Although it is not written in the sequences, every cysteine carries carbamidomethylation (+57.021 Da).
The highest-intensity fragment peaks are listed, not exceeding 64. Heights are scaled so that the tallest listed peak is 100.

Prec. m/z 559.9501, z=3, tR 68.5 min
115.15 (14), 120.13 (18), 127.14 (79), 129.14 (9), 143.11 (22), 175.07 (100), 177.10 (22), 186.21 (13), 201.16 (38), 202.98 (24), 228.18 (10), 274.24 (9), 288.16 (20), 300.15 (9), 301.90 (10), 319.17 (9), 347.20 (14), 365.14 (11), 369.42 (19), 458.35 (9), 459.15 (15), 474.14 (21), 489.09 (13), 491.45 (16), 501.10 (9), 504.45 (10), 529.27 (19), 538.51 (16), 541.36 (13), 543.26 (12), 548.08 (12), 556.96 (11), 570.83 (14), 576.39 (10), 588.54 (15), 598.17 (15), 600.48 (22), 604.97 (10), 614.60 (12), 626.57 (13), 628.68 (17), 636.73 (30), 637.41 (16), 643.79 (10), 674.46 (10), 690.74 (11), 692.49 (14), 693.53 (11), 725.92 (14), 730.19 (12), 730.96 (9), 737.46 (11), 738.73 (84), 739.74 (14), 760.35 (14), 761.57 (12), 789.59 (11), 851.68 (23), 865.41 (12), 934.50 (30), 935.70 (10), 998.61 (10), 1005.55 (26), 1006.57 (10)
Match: AMGFCLFNHAAIAVR, probability 0.99
Formula: C75H116N22O18S2
Mass error: +0.3 ppm
Share of listed intensity explained: 31%
Cleavages seen: 9 of 14
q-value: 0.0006
Observed mass: 1676.828 Da
Order not fixed by the main ion series: A1-M2, G3-F4, C5-L6, F7-N8, I12-A13
Matched peaks:
mz,ion
175.07,y1+
274.24,y2+
458.35,y4+
529.27,y5+
600.48,y6+
737.46,y7+
369.42,y7++
998.61,y9+
636.73,y11++
738.73,y13++
202.98,b2+
120.13,immonium F

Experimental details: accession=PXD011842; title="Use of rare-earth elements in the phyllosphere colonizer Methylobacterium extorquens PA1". In terms of species, the sample is from Methylorubrum extorquens PA1. Sample details: strain: PA1; material: bacterial cells. For digestion, trypsin was used. Acquired on Orbitrap Fusion with HCD. Fragment masses are of low resolution, good to about 0.5 m/z.